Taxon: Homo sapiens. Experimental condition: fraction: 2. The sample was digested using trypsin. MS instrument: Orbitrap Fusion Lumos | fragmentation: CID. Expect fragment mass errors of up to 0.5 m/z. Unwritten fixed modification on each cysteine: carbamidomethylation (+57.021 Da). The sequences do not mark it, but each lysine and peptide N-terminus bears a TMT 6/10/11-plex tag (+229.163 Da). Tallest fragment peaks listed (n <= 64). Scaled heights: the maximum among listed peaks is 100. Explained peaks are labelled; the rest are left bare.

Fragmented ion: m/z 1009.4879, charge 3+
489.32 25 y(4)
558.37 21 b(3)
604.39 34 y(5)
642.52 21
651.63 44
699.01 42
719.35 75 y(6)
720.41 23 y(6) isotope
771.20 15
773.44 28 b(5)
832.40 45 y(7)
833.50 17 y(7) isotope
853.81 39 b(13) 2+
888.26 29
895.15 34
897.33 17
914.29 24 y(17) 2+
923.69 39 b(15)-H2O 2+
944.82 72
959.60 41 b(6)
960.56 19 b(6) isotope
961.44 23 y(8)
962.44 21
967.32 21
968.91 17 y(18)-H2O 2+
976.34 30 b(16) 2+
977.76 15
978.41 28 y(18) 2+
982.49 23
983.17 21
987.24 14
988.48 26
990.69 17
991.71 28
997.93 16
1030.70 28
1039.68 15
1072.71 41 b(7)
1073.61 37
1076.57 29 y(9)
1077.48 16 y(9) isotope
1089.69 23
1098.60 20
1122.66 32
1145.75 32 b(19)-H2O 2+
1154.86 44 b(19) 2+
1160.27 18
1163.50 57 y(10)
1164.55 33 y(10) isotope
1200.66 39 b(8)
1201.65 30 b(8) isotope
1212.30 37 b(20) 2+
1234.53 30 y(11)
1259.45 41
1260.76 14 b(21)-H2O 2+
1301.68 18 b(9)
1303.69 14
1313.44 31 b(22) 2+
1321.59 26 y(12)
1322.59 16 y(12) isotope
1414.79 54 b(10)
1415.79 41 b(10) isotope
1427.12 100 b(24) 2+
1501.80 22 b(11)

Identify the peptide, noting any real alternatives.
QTVSQWLQTLSGM(+15.99)SASDELDDSQVR (99%)

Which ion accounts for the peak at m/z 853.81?
m/z 853.81 = b(13) 2+; the first 13 residues (QTVSQWLQTLSGM), charge 2+.